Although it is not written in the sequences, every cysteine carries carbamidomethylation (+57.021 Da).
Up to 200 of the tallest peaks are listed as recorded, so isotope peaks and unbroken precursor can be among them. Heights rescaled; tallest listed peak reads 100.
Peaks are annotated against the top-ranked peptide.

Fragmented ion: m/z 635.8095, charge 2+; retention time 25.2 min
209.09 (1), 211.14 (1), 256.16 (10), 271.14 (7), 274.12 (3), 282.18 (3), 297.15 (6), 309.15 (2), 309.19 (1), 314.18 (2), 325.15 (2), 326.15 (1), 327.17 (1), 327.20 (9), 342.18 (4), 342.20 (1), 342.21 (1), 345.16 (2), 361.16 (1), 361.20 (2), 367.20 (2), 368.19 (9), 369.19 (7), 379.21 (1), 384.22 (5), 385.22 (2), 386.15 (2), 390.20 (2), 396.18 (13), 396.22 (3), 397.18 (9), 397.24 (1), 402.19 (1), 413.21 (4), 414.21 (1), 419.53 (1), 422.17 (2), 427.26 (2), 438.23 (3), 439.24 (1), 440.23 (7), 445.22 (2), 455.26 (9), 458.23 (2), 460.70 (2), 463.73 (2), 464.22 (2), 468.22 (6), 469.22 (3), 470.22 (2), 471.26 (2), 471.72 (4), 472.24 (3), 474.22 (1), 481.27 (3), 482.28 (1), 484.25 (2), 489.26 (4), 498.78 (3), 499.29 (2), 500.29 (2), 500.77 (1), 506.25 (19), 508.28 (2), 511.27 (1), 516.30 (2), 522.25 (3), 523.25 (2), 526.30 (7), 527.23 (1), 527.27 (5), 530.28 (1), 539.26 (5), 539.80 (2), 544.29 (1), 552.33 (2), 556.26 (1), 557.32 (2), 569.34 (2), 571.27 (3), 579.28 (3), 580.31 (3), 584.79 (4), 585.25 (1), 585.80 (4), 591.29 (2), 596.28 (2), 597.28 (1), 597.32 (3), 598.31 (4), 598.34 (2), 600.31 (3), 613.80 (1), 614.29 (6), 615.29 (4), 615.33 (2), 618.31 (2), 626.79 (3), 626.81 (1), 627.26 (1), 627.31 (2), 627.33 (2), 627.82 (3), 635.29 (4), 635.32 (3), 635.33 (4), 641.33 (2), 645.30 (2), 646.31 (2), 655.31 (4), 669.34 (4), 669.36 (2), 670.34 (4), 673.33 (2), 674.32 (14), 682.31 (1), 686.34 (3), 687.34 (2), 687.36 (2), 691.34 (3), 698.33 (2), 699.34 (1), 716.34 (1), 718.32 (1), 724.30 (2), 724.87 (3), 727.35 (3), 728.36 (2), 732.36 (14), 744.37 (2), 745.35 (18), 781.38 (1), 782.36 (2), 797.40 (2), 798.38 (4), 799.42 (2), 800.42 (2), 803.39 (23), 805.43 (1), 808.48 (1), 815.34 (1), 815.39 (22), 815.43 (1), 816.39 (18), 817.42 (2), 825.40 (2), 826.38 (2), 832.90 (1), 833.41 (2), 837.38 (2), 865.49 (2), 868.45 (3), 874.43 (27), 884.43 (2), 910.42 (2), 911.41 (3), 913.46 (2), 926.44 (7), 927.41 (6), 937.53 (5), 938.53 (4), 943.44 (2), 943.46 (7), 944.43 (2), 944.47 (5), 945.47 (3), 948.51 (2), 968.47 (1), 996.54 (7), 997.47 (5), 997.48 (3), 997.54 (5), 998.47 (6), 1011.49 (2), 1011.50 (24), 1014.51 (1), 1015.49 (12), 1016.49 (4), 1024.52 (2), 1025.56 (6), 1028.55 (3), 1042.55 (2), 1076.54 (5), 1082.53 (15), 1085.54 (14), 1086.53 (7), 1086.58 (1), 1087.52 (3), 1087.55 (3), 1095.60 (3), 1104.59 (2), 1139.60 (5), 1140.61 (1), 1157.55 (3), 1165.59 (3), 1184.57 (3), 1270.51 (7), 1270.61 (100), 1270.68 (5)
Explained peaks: 361.20 -> y2 +WR | 732.36 -> y5 +GWQ | 803.39 -> y6 +A | 874.43 -> y7 +A | 1011.50 -> y8 +H | 506.25 -> y8 2+ | 1082.53 -> y9 +A | 468.22 -> b5 | 539.26 -> b6 +A | 596.28 -> b7 +G | 782.36 -> b8 +W | 910.42 -> b9 +Q | 440.23 -> a5 | 1270.61 -> p | 469.22 -> b5 M+1 | 470.22 -> b5 M+2 | 597.28 -> b7 M+1
Matches:
1) STAHAAGWQWR (confidence 0.99)
Formula: C57H79N19O15 | Explained intensity: 29% | Bond coverage: 8 of 10 | Measured neutral mass: 1269.604 Da | Stretches of unproven order: S1-T2, W10-R11

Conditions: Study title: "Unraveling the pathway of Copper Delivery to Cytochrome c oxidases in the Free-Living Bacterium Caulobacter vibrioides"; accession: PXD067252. Sample source (organism): Caulobacter vibrioides NA1000. Recorded for this sample: strain: NA1000; material: whole cells. Cleaved with trypsin. These spectra were measured on timsTOF Pro.